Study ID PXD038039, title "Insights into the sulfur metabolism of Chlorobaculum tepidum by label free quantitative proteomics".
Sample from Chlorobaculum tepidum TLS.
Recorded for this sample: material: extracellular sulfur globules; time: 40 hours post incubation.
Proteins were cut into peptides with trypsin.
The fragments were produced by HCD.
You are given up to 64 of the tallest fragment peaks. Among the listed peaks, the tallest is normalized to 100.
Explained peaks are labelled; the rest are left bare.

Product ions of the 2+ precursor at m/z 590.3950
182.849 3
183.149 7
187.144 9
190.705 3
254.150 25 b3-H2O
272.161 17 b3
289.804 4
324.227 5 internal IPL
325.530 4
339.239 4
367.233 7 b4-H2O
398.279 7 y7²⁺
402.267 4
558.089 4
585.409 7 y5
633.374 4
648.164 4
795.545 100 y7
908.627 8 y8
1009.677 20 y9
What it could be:
* AVTIPLLILAR	high, 90%
Formula: C56H102N14O13; Calculated mass: 1178.7751 Da; Bonds covered: 4 of 10; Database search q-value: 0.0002; Protein: Drug resistance protein, putative (CT0992, Q8KDQ3); Protein's organism: Chlorobaculum tepidum; Precursor neutral mass: 1178.775 Da; Residues whose order the peaks leave open: A1-V2, P5-L6, L7-R11